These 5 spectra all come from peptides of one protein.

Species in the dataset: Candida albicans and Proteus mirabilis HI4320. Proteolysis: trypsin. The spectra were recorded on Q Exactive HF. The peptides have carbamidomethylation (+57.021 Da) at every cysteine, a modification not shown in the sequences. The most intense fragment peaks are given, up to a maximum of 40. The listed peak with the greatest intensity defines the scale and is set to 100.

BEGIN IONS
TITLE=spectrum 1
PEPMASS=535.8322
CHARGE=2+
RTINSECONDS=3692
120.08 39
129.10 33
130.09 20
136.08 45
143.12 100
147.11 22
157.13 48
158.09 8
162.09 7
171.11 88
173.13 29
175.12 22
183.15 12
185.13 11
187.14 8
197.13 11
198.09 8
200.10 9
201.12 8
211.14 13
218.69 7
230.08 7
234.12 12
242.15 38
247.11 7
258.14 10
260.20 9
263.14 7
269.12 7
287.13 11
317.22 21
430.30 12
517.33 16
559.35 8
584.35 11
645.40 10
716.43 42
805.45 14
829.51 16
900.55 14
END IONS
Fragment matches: {"147.11": "y1", "260.20": "y2", "317.22": "y3", "430.30": "y4", "517.33": "y5", "645.40": "y6", "716.43": "y7", "829.51": "y8", "900.55": "y9", "171.11": "b2", "242.15": "b3", "129.10": "y1-H2O", "130.09": "y1-NH3", "143.12": "a2", "157.13": "int. AI-CO", "173.13": "int. SI-CO", "185.13": "int. AI", "200.10": "int. AQ", "201.12": "int. SI", "258.14": "int. SIG", "269.12": "int. AQS-H2O", "287.13": "int. AQS"}
Ranking:
- AVAIAQSIGIK: 99%

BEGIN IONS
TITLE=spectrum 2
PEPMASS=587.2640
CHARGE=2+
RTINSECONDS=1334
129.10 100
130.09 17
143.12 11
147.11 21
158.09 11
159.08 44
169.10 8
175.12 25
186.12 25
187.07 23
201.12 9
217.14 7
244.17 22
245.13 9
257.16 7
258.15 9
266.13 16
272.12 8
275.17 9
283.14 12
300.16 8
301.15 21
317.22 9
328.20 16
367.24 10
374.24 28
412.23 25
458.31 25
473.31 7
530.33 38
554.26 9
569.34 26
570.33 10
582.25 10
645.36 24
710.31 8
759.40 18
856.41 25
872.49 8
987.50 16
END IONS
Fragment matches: {"147.11": "y1", "275.17": "y2", "412.23": "y3", "856.41": "y7", "187.07": "b2", "129.10": "y1-H2O", "130.09": "y1-NH3", "257.16": "y2-H2O", "258.15": "y2-NH3", "159.08": "a2"}
Ranking:
- DAMSDELHQK: 99%

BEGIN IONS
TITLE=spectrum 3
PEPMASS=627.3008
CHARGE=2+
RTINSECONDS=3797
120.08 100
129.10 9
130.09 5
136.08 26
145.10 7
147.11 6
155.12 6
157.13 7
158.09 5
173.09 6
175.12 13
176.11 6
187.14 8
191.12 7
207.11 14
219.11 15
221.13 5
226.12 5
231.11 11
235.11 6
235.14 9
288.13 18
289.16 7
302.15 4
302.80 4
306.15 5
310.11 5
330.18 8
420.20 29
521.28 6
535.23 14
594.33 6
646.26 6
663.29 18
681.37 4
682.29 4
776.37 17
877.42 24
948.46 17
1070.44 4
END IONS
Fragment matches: {"175.12": "y1", "289.16": "y3", "420.20": "y4", "535.23": "y5", "663.29": "y6", "776.37": "y7", "877.42": "y8", "948.46": "y9", "306.15": "b3", "158.09": "y1-NH3", "646.26": "y6-NH3", "288.13": "b3-H2O", "145.10": "int. AT-CO", "173.09": "int. AT", "191.12": "int. FA-CO", "219.11": "int. FA", "120.08": "imm F"}
Ranking:
- ASFATLQDMGGR: 99%

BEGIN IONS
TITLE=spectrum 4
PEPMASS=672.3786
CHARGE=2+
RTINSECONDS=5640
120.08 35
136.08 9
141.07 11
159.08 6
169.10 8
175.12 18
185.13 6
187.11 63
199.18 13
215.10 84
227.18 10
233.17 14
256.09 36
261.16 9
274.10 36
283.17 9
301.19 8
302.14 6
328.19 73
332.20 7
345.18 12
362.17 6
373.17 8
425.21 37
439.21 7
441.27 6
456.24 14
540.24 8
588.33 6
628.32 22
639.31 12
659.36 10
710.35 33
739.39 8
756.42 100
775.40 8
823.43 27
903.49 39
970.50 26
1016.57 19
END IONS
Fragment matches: {"301.19": "y3", "659.36": "y6", "903.49": "y8", "1016.57": "y9", "215.10": "b2", "328.19": "b3", "441.27": "b4", "588.33": "b5", "756.42": "b7", "739.39": "y7-NH3", "187.11": "a2", "169.10": "int. PA", "199.18": "int. IL-CO", "227.18": "int. IL", "233.17": "int. LF-CO", "261.16": "int. LF", "456.24": "int. PAMR", "120.08": "imm F"}
Ranking:
- DVILFPAMRPGK: 99%
Likely interfering peptide: ASDVFLAVDSYR (2+, m/z 671.84): b2 159.08, y1 175.12, b3 274.10, b4 373.17, y3 425.21, y4 540.24, y5 639.31, y6 710.35, y7 823.43, y8 970.50

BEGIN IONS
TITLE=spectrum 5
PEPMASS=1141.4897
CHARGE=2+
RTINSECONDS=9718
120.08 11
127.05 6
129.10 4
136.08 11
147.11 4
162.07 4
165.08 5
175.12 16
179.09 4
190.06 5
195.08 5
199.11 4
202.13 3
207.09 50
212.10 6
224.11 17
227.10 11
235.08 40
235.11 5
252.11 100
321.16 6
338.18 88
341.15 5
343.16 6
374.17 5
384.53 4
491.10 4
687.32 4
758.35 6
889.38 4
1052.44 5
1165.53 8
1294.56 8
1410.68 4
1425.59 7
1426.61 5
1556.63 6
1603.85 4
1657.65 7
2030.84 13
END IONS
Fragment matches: {"175.12": "y1", "338.18": "y2", "758.35": "y6", "889.38": "y7", "1052.44": "y8", "1165.53": "y9", "1294.56": "y10", "1556.63": "y12", "2030.84": "y16", "252.11": "b2", "321.16": "y2-NH3", "235.08": "b2-NH3", "224.11": "a2", "199.11": "int. PE-CO", "212.10": "int. NP", "227.10": "int. PE", "235.11": "int. AY", "341.15": "int. NPE", "374.17": "int. PEF", "120.08": "imm F", "136.08": "imm Y"}
Ranking:
- HNPEFTMMELYMAYADYR: 99%

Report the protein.
Lysine--tRNA ligase (lysS, B4F0M6, Proteus mirabilis).

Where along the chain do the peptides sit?
DAMSDELHQK (42-51), ASFATLQDMGGR (82-93), HNPEFTMMELYMAYADYR (270-287), AVAIAQSIGIK (350-360), DVILFPAMRPGK (493-504).

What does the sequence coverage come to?
They cover 12% of the protein, 63 of its 504 residues.